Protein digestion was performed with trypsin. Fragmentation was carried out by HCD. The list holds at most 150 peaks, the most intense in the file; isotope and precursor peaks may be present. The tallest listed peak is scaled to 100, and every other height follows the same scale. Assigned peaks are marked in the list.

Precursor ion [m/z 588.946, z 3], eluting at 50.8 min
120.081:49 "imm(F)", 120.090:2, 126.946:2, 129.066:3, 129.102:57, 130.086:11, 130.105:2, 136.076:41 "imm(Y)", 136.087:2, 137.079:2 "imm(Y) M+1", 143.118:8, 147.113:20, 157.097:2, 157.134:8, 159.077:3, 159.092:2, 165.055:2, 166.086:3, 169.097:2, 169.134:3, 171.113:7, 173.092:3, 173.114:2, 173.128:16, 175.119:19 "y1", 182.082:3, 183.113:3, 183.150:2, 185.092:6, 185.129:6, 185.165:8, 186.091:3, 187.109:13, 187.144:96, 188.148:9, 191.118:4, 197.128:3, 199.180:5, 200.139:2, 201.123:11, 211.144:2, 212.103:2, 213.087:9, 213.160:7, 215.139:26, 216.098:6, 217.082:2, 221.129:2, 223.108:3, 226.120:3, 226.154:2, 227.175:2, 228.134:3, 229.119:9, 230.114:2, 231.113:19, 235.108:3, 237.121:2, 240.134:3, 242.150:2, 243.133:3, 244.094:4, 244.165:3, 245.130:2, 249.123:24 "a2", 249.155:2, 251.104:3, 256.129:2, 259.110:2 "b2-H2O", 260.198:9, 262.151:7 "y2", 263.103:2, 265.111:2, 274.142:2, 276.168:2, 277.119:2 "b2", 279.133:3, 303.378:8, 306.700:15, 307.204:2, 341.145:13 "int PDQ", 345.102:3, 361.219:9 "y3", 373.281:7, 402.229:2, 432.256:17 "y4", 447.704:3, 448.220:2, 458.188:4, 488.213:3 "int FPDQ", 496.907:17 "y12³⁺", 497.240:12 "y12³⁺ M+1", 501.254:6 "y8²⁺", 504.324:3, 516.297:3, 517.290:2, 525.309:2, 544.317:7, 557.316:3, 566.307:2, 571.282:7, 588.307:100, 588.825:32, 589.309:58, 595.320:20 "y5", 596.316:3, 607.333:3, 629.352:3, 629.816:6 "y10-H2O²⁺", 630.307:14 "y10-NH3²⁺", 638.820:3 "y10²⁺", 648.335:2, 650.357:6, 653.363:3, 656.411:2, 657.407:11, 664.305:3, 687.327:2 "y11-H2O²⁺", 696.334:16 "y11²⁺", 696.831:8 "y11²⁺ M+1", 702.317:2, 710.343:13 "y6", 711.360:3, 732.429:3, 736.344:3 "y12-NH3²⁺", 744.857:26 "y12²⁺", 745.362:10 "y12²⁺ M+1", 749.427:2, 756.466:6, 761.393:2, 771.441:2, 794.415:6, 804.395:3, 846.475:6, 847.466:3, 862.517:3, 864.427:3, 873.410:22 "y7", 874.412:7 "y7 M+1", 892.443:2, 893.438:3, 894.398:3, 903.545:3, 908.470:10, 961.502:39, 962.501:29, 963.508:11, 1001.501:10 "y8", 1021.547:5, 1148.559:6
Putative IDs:
- EFPDQFKYDYAVSR | 0.99
Modified residues: none | Explained intensity: 29% | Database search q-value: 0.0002 | Measured neutral mass: 1763.816 Da